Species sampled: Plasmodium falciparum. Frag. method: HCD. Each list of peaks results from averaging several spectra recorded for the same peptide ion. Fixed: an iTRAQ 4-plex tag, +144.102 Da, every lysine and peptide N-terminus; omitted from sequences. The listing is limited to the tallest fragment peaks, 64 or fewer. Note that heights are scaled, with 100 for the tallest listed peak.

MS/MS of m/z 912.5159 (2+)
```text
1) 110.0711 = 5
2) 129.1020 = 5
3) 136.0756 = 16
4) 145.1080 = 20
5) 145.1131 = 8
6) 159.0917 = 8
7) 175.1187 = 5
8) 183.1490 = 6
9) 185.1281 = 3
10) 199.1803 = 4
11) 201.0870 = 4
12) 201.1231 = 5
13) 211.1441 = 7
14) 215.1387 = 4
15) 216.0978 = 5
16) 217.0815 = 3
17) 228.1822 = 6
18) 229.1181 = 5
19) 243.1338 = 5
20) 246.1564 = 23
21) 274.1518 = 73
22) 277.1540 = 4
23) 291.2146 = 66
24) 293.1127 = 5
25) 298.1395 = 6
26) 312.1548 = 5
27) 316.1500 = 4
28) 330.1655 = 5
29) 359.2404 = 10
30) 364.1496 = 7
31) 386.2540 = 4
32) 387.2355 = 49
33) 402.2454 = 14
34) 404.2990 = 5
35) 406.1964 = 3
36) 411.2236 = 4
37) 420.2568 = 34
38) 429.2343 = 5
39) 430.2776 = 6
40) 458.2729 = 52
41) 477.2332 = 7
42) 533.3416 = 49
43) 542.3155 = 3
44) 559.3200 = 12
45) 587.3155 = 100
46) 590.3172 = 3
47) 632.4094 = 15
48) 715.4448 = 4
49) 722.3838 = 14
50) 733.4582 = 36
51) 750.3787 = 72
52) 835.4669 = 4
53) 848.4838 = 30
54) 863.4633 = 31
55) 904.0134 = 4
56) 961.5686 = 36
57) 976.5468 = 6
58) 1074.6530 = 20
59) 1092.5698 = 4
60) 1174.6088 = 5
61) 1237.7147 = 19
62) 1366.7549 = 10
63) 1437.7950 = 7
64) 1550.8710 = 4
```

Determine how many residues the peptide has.
Residue count: 13.

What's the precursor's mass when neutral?
The m/z less the proton mass (1.00728), all multiplied by 2, is 1823.017 Da.

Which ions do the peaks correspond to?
{"b4": 587.3155, "b1": 274.1518, "b5": 750.3787, "y1": 291.2146, "b3": 458.2729, "b2": 387.2355, "y3": 533.3416, "y5": 733.4582, "y7": 961.5686, "y2": 420.2568, "b6": 863.4633, "y6": 848.4838, "a1": 246.1564, "y8": 1074.6530, "tag ion": 145.1080, "y9": 1237.7147, "immonium Y": 136.0756, "y4": 632.4094, "y2-H2O": 402.2454, "a5": 722.3838, "a4": 559.3200, "a2": 359.2404, "y10": 1366.7549, "y11": 1437.7950, "AEY internal": 364.1496, "IAEY internal": 477.2332, "a3": 430.2776, "b7": 976.5468, "DTV-H2O internal": 298.1395, "TV internal": 201.1231, "b9-H2O": 1174.6088, "IDT-H2O internal": 312.1548, "IDTV internal": 429.2343, "EY internal": 293.1127, "IDT internal": 330.1655, "LE internal": 243.1338, "ID internal": 229.1181, "y12": 1550.8710, "y5-H2O": 715.4448, "a6": 835.4669, "LE-CO internal": 215.1387, "AE internal": 201.0870, "YI internal": 277.1540, "DTV internal": 316.1500, "DT internal": 217.0815, "EYI internal": 406.1964, "IA internal": 185.1281}

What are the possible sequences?
EIAEYIIDTVLEK, confident, 99%

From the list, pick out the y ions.
y1, y2, y3, y4, y5, y6, y7, y8, y9, y10, y11 and y12.

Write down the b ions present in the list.
b1, b2, b3, b4, b5, b6 and b7.